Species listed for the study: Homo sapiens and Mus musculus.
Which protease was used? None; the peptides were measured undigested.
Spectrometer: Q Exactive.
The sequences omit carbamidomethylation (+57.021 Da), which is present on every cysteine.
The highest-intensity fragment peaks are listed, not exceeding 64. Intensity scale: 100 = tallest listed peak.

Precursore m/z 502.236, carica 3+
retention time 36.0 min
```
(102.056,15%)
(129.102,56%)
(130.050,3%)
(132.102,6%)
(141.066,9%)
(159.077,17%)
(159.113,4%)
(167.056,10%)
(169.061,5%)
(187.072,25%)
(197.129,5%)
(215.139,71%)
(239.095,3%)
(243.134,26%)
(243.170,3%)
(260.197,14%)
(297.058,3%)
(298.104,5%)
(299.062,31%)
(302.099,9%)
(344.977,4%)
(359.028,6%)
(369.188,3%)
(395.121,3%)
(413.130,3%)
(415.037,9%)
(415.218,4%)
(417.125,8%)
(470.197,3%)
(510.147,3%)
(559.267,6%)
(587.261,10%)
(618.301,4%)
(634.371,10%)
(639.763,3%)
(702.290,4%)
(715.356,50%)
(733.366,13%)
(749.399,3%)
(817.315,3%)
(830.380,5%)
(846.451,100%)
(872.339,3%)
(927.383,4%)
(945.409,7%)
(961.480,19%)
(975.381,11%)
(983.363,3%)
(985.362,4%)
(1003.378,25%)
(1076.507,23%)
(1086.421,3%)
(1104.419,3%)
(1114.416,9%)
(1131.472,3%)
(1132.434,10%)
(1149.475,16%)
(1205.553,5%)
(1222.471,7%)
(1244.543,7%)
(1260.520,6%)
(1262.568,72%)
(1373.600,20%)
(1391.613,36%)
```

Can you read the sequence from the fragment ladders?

A precursor at m/z 502.236 with charge 3+ means a neutral mass of 1503.686 Da.

Here is the y series, read from the C-terminus and starting from water plus a proton (19.018):
y1 132.102: +113.084 = L/I
y2 260.197: +128.095 = K
y? 634.371: +374.174 = an unresolved gap
y? 749.399: +115.028 = D
y? 846.451: +97.052 = P
y? 961.480: +115.029 = D
y? 1076.507: +115.027 = D
y? 1205.553: +129.046 = E
y? 1262.568: +57.015 = G
y? 1391.613: +129.045 = E
From the end of the y ladder to the whole peptide (MH+): 113.08 = L/I

Here is the b series, read from the N-terminus and starting from a proton (1.007):
b2 243.134: +242.127 = a gap that could be E + L/I, or K + N
b? 1373.600: +1130.466 = an unresolved gap
Subtract the last b ion from the whole peptide (MH+, less water): 113.08 = L/I

Combined: LEGEDDPD<374.174>KL. These steps give only the mass of each gap. Read L as L or I.

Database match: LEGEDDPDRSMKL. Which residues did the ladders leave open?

The gap of 374.174 is RSM, calculated 374.174.
Total: 1503.688 Da calculated, 1503.686 Da from the precursor.

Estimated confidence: 0.99
Matched peaks: y7 (846.45); y11 (1262.57); a2 (215.14); internal PDRSMK (715.36); y12 (1391.61); b2 (243.13); internal EG (187.07); y9 (1076.51); b12 (1373.60); y8 (961.48); internal EG-CO (159.08); E immonium (102.06); y2 (260.20); internal PDRSM (587.26); y5 (634.37); internal GED (302.10); internal GEDD (417.13); y1 (132.10); internal EG-H2O (169.06); y10 (1205.55); y7-NH3(2+) (415.22); y2-NH3 (243.17); y6 (749.40); internal PDR (369.19)